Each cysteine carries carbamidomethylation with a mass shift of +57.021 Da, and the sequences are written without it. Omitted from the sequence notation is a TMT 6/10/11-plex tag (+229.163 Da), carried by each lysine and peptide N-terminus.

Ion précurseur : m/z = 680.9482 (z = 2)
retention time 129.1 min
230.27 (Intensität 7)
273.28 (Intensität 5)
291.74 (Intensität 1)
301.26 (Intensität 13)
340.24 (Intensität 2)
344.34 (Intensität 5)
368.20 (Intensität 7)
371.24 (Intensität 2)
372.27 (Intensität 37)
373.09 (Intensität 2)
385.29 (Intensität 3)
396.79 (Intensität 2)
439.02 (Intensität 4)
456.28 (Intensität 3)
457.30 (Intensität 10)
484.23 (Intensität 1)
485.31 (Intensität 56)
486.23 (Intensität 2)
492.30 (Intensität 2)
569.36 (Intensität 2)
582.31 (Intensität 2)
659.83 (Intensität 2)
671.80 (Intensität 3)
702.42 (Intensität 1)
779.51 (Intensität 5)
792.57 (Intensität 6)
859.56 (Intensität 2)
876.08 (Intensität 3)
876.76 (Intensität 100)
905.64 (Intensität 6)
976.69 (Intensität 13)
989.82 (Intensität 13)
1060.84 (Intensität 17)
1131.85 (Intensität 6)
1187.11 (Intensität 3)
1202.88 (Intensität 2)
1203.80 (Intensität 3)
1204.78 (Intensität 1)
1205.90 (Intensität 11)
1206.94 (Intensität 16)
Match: AALPPLLAPLR
Match probability: 0.99
Not ruled out: none
Calculated monoisotopic mass: 1359.8805 Da
Precursor mass error: +1.0 ppm
Share of listed intensity explained: 82%
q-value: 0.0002
Source protein: RNA cytidine acetyltransferase (PAPYR_795, A0ABQ8UV75)
Location: 55-65
Observed mass: 1359.882 Da
Residues whose order the peaks leave open: P5-L6, P9-R11
Labelled peaks:
  273.28 a1
  301.26 b1
  344.34 a2
  368.20 y3-NH3
  372.27 b2
  373.09 b2 iso1
  385.29 y3
  439.02 y8++
  456.28 y4
  457.30 a3
  485.31 b3
  486.23 b3 iso1
  779.51 y7
  792.57 b6
  859.56 y8-NH3
  876.76 y8
  905.64 b7
  976.69 b8
  989.82 y9
  1060.84 y10

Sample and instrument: The sample was sourced from Paratrimastix pyriformis. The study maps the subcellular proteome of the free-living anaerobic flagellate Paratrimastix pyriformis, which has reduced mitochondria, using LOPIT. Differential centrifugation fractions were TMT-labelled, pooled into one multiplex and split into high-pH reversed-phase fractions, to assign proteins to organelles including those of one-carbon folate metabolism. Proteolysis: trypsin. Mass spectrometer: Orbitrap Fusion. Fragmentation method: CID. MS2 resolution: low (0.5 m/z tolerance).